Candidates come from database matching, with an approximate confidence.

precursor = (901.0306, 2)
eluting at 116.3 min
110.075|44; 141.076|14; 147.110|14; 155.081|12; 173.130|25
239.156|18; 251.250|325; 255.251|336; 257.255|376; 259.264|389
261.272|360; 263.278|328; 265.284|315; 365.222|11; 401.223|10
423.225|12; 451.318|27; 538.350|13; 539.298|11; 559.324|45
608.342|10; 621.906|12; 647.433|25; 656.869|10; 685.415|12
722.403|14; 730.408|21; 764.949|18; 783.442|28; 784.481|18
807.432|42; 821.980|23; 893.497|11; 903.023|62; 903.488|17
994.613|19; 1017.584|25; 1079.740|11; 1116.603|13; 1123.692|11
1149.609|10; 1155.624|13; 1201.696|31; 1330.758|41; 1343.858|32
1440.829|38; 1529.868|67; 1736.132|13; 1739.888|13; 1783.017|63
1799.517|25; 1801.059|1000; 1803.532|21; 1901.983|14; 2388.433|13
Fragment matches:
y1+ +K(+304.21)	451.318
y2+ +S	538.350
y3+ +F	685.415
y4+ +V	784.481
y6+ +PL	994.613
b3+ +(+304.21)-ATM	608.342
b5+ +AQ	807.432
b7+ +PL	1017.584
Candidate peptides: {"(+304.21)-ATMAQPLVFSK(+304.21)": "strong, 90%"}
PTMs: a TMTpro tag on the N-terminus and a TMTpro tag on K11
Calculated mass: 1800.0465 Da
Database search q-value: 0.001
Measured neutral mass: 1800.047 Da
Order not shown by the fragments: A1-M3, A4-Q5, P6-L7

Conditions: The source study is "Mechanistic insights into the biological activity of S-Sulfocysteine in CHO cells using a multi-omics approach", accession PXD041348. Source species: Cricetulus griseus. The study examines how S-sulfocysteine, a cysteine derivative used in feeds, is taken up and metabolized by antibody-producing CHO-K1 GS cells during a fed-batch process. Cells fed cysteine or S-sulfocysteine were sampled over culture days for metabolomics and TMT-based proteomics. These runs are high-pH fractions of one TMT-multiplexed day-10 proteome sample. Sample conditions: run type: fraction series; strain: CHO-K1 GS; material: cells; extract: tryptic peptides, high pH reversed-phase fraction; fraction: fraction 4. For digestion, trypsin was used. Data acquired on timsTOF Pro.